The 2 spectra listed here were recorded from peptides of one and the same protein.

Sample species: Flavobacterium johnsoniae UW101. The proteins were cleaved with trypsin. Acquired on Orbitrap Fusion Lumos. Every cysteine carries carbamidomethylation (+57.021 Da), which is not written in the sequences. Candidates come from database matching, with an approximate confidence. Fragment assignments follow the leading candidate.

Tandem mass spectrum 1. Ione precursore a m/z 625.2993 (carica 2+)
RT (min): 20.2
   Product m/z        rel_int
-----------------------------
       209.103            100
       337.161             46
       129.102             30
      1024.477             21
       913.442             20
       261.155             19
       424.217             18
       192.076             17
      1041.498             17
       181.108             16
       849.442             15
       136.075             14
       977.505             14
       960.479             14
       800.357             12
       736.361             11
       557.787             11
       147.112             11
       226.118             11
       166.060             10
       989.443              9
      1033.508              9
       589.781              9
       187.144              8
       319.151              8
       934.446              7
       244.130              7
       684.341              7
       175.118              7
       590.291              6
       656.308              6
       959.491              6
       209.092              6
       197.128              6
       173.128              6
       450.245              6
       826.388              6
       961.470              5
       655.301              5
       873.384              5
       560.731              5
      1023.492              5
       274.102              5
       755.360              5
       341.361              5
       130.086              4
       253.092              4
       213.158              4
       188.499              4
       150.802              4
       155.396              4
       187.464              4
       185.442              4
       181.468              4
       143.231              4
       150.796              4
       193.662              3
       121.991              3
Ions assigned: {"y1": 147.112, "y2": 261.155, "y3": 424.217, "y7": 800.357, "y8": 913.442, "y9": 1041.498, "y10++": 589.781, "b2": 209.103, "b3": 337.161, "b4": 450.245, "b8": 826.388, "b9": 989.443, "y1-H2O": 129.102, "y1-NH3": 130.086, "y2-NH3": 244.130, "y7-CH4SO": 736.361, "y8-CH4SO": 849.442, "y9-CH4SO": 977.505, "y9-H2O": 1023.492, "y9-NH3": 1024.477, "y10-CH4SO++": 557.787, "b3-H2O": 319.151, "a2": 181.108, "immonium Y": 136.075}
Peptide call: AHQLGM[Oxidation]TAYNK
Assignment confidence: 0.99

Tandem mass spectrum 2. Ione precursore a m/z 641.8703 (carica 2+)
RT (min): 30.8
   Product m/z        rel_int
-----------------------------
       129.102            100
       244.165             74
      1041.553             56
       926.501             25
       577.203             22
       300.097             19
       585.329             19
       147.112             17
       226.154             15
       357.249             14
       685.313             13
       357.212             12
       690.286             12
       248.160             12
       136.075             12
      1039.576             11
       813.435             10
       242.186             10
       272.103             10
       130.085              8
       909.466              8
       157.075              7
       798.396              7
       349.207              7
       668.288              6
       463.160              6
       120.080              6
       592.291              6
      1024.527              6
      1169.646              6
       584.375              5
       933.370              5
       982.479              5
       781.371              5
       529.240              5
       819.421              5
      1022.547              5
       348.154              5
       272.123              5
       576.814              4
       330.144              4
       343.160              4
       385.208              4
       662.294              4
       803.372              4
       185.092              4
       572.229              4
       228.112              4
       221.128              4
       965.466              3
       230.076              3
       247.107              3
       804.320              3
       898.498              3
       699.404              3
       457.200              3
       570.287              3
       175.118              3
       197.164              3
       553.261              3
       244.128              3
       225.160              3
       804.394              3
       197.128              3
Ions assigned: {"y1": 147.112, "y2": 244.165, "y3": 357.249, "y5": 584.375, "y6": 699.404, "y9": 1041.553, "y10": 1169.646, "y10++": 585.329, "b2": 242.186, "b3": 357.212, "b9": 1039.576, "y1-H2O": 129.102, "y1-NH3": 130.085, "y2-H2O": 226.154, "y9-NH3": 1024.527, "y10-NH3++": 576.814, "b2-NH3": 225.160, "b8-NH3": 909.466, "b9-NH3": 1022.547, "int ND": 230.076, "int KD": 244.128, "int DLN": 343.160, "int LNDN": 457.200}
Peptide call: IKDLNDNILPK
Assignment confidence: 0.99

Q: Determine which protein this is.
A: Heavy metal efflux pump, CzcA family (Fjoh_2731, A5FGC2).

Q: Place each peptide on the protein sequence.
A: IKDLNDNILPK (306-316), AHQLGMTAYNK (419-429).

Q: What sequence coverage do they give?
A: The covered part amounts to 22 of 1032 residues (2%).